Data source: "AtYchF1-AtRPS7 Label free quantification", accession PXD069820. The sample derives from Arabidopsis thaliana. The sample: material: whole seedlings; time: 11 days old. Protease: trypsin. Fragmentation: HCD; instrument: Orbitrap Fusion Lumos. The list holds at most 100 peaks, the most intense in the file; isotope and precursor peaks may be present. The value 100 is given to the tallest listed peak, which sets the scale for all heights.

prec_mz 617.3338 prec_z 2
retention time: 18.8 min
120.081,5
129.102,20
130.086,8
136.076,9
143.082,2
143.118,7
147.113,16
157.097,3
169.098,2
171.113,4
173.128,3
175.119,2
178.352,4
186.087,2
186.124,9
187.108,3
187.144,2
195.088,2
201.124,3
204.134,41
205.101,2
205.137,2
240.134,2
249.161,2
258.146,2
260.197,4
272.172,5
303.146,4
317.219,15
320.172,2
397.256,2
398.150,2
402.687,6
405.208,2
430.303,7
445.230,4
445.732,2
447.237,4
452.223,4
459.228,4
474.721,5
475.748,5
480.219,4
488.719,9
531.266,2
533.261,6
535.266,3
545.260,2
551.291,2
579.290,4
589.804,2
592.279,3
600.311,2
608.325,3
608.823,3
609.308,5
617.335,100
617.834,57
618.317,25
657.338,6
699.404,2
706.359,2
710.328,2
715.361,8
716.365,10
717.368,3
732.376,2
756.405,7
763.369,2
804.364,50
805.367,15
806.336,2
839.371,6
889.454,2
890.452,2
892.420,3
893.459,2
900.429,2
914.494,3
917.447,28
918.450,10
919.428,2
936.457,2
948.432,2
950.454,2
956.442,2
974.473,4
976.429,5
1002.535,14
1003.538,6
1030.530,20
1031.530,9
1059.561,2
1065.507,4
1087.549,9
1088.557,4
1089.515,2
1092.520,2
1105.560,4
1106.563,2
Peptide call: YRSQGPDLLGK (confidence 99%)
Elemental formula: C54H88N16O17
Precursor mass error: +1.4 ppm
Intensity explained: 68%
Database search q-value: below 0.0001
Residues the ladder does not order: Y1-R2, S3-Q4, P6-D7
Fragment annotation: y1 (147.113); y2 (204.134); y3 (317.219); y4 (430.303); y7 (699.404); y9 (914.494); b2 (320.172); b4 (535.266); b5 (592.279); b7 (804.364); b7²⁺ (402.687); b8 (917.447); b8²⁺ (459.228); b9 (1030.530); b10 (1087.549); y1-H2O (129.102); y1-NH3 (130.086); y2-H2O (186.124); y2-NH3 (187.108); b2-NH3 (303.146); b8-NH3 (900.429); a8 (889.454); a9 (1002.535); a10 (1059.561); p-H2O²⁺ (608.325); p²⁺ (617.335); internal-QG (186.087); immonium Y (136.076); y2 M+1 (205.137); p-H2O²⁺ M+1 (608.823); p²⁺ M+1 (617.834); b7 M+1 (805.367); a8 M+1 (890.452); b8 M+1 (918.450); a9 M+1 (1003.538); b9 M+1 (1031.530); b10 M+1 (1088.557)
Apparently also in the isolation window: GLDGHVMEHLK/2 at m/z 618.31, with b2 (171.113); y2 (260.197); y3 (397.256); b5 (480.219); b6 (579.290); y5 (657.338); b7 (710.328); y6 (756.405); b8 (839.371); b9 (976.429); b10 (1089.515)